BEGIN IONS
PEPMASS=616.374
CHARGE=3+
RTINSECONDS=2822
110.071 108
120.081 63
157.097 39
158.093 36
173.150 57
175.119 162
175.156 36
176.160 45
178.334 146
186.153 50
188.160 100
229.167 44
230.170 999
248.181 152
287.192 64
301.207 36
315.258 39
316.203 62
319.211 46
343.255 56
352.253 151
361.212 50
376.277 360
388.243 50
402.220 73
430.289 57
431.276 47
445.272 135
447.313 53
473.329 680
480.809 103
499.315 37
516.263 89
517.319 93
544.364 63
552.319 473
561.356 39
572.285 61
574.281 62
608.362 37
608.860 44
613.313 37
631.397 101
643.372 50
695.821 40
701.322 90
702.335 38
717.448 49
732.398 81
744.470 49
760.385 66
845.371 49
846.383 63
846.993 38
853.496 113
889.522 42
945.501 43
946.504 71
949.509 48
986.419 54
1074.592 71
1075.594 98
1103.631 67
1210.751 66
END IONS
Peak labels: 376.277 y1; 473.329 y2; 544.364 y3; 631.397 y4; 316.203 y4²⁺; 361.212 b1; 445.272 b4²⁺; 1103.631 b6; 552.319 b6²⁺; 608.860 b7²⁺; 643.372 b8-H2O²⁺; 230.170 cleaved tag
Hits: {"[TMT6plex]-MK[TMT6plex]GNVDISAPK[TMT6plex]": 0.99}
Mods: a TMT 6/10/11-plex tag on the N-terminus, a TMT 6/10/11-plex tag on K2 and a TMT 6/10/11-plex tag on K11
Chemical formula: C73[13C]12H146N17[15N]3O22S
Cleavages seen: 7 of 10
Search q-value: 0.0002
Protein match: Neuroblast differentiation-associated protein AHNAK (AHNAK, Q09666)
Protein positions: 1081-1091
Taxon: Homo sapiens
Order taken from the database: K2-N4, V5-D6

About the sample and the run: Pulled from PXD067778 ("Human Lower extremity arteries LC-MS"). The sample was obtained from Homo sapiens. Recorded for this sample: material: lower extremity artery. Digestion was done with trypsin. The instrument in this experiment was TripleTOF 5600; ions were fragmented by HCD.